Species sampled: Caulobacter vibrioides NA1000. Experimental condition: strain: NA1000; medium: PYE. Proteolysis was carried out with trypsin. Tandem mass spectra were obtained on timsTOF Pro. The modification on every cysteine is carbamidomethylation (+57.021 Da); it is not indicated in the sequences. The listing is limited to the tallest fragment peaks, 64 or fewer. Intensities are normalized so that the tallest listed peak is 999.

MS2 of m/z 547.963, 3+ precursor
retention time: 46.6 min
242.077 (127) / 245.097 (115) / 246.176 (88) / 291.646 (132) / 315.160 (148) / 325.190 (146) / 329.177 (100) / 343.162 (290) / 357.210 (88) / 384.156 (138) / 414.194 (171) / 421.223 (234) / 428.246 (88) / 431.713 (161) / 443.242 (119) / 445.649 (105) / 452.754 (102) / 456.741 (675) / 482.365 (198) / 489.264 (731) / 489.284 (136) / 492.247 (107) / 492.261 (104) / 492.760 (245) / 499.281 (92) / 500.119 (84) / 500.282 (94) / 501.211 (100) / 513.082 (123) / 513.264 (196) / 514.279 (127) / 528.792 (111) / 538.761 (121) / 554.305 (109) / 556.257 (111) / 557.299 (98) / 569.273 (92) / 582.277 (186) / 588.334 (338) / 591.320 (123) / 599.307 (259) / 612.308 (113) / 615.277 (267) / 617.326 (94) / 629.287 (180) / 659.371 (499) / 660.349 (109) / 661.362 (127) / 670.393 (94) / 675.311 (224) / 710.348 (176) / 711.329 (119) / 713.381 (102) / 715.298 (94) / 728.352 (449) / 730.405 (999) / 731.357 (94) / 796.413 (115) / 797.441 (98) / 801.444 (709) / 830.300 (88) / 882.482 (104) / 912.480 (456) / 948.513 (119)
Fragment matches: 246.176 is y2; 489.264 is y5; 588.334 is y6; 659.371 is y7; 730.405 is y8; 801.444 is y9; 343.162 is b3; 513.264 is b5; 728.352 is b7; 912.480 is b9; 713.381 is y8-NH3; 582.277 is b6-H2O; 710.348 is b7-H2O; 711.329 is b7-NH3; 315.160 is a3; 329.177 is int SQI; 414.194 is int QDLG
First choice: VQDLGSQIAAAVAGDVK
P(correct): 0.99
Also possible: -
Modified residues: none
Elemental formula: C70H120N20O25
Calculated mass: 1640.8733 Da
Explained intensity: 47%
Cleavages seen: 9 of 16
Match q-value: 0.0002
Source protein: tRNA/rRNA methyltransferase (CCNA_01691, A0A0H3C8K3)
Position in protein: 215-231
Neutral mass: 1640.867 Da
Termini: one end was not made by the enzyme
Order not fixed by the main ion series: V1-D3, L4-G5, S6-Q7, A13-D15, V16-K17